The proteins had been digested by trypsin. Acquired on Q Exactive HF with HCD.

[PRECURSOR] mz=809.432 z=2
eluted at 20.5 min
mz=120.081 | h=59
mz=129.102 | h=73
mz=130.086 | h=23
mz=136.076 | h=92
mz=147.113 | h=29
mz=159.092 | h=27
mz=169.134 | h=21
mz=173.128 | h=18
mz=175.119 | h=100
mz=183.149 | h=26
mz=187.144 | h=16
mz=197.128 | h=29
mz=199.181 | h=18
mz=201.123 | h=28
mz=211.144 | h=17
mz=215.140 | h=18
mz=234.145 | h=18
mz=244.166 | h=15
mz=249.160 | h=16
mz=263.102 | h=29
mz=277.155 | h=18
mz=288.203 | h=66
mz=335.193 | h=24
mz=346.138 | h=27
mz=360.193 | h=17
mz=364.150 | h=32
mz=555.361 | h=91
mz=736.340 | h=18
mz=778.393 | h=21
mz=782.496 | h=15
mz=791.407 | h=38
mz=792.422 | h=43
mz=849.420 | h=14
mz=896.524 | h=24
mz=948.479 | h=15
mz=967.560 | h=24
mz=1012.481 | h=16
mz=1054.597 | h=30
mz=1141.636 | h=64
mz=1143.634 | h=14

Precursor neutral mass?
In daltons, 1616.849, from (m/z − 1.00728) × 2.

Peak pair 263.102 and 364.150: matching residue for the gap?
The observed gap, 101.048, agrees with the residue mass of threonine (T), 101.048.

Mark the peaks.
175.119: y1 +R | 288.203: y2 +I | 555.361: y5 +PVA | 782.496: y7 +NI | 896.524: y8 +N | 967.560: y9 +A | 1054.597: y10 +S | 1141.636: y11 +S | 263.102: b2 +FD | 364.150: b3 +T | 346.138: b3-H2O | 169.134: PV-CO internal | 173.128: LS-CO internal | 183.149: IP-CO internal | 187.144: TL-CO internal | 197.128: PV internal | 201.123: LS internal | 211.144: IP internal | 215.140: TL internal | 120.081: imm. F

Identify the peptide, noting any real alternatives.
FDTLSSANNIPVAIR
Assignment confidence: 99%

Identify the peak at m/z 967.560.
The ion at m/z 967.560 is y9, corresponding to the last 9 residues (ANNIPVAIR), charge 1+.

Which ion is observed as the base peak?
m/z 175.119 = y1; the last residue (R), charge 1+.

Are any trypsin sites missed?
No missed cleavages.